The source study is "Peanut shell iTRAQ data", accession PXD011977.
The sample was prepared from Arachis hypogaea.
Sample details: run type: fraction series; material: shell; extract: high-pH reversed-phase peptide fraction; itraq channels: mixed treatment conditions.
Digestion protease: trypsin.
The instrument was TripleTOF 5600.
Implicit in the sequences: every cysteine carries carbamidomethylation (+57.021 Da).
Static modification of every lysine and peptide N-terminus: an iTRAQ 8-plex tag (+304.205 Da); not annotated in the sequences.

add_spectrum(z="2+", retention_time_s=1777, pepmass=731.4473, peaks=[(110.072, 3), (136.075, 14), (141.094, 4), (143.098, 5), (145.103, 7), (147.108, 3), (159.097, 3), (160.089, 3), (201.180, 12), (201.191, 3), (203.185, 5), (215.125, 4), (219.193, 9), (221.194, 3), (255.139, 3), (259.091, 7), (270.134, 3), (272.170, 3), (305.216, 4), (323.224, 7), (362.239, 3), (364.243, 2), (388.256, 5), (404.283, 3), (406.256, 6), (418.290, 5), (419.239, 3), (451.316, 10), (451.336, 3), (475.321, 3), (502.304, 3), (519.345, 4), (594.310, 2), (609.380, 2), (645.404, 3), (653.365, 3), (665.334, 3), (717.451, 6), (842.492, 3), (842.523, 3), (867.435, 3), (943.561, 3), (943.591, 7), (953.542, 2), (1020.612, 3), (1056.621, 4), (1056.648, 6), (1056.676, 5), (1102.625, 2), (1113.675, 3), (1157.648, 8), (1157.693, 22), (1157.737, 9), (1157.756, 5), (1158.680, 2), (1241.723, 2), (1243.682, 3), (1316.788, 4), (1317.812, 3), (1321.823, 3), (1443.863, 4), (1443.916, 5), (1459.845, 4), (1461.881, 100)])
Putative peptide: TITLSSLVAPR
ID confidence: very likely, 90%
Next best: none in contention
Mods: only the fixed ones
Elemental formula: C58[13C]7H116N17[15N]O19
Theoretical neutral mass: 1460.8869 Da
Error: -4.7 ppm
Protein: Ribonuclease (Ahy_A03g012327, A0A445DT66)
Measured neutral mass: 1460.880 Da
Annotated peaks: {"1056.648": "y10", "406.256": "b1", "519.345": "b2", "305.216": "intact tag", "842.523": "y8", "943.561": "y9", "272.170": "y2", "1020.612": "b7"}